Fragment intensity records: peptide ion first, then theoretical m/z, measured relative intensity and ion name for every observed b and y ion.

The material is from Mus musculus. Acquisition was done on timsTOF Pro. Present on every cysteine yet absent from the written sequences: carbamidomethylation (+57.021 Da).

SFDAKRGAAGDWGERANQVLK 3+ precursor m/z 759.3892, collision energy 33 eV
414.756 <1000> (y7++)
600.828 <840> (y10++)
1065.527 <540> (b20++)
1008.985 <430> (b19++)
487.324 <350> (y4)
1021.530 <330> (y19++)
895.422 <320> (b17++)
1076.512 <300> (b11)
959.451 <200> (b18++)
762.389 <100> (b7)

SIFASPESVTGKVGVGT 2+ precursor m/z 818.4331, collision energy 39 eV
506.261 <1000> (b5)
348.192 <904> (b3)
718.409 <759> (y8)
819.388 <675> (b8)
904.510 <626> (y10)
419.229 <530> (b4)
918.457 <494> (b9)
1076.526 <494> (b11)
1019.504 <289> (b10)
603.314 <241> (b6)
817.478 <229> (y9)
1033.552 <133> (y11)
617.362 <120> (y7)

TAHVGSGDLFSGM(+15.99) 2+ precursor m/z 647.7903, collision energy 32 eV
466.241 <1000> (b5)
310.151 <889> (b3)
1072.506 <737> (b11)
409.219 <616> (b4)
310.107 <545> (y3)
985.474 <525> (b10)
838.405 <505> (b9)
553.273 <495> (b6)
610.294 <485> (b7)
985.430 <414> (y10)
725.321 <364> (b8)
570.259 <323> (y5)
886.361 <273> (y9)

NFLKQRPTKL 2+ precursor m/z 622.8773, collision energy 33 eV
742.457 <1000> (y6)
870.552 <881> (y7)
983.636 <605> (y8)
631.356 <540> (b5)
614.398 <500> (y5)
787.457 <493> (b6)
458.297 <388> (y4)
985.558 <355> (b8)
375.203 <335> (b3)
503.298 <316> (b4)